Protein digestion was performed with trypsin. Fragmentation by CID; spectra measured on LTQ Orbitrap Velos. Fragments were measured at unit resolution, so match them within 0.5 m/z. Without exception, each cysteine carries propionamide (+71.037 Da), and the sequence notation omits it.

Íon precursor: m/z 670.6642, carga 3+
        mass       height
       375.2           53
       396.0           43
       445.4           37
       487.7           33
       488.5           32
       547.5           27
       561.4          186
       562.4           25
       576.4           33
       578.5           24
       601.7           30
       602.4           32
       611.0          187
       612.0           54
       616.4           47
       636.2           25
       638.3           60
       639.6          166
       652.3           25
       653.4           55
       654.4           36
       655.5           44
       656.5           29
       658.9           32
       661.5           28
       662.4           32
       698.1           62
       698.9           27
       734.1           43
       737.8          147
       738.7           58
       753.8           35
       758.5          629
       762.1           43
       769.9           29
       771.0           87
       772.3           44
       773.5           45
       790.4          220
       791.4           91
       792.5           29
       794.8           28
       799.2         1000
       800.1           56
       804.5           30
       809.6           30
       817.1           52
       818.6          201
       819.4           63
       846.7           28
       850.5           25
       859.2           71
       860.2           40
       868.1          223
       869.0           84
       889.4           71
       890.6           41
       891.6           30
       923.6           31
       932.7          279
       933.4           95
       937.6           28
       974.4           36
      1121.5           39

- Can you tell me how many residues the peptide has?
  17 amino acid residues.

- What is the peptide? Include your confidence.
  TYHAAPFADFVCQIVEK - 99%

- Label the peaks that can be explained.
  932.7	b16^2
868.1	b15^2
790.4	y6
818.6	b14^2
611.0	b11^2
561.4	b10^2
791.4	y6+i
889.4	y7
375.2	y3
616.4	y5
890.6	y7+i
1121.5	b10
974.4	b9
576.4	y9^2

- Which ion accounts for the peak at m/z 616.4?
  m/z 616.4 represents y5, namely the last 5 residues (QIVEK), charge 1+.

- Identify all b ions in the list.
  b9, b10, b11, b14, b15 and b16.

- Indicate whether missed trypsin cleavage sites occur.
  Missed cleavages: none.

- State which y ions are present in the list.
  y3, y5, y6, y7 and y9.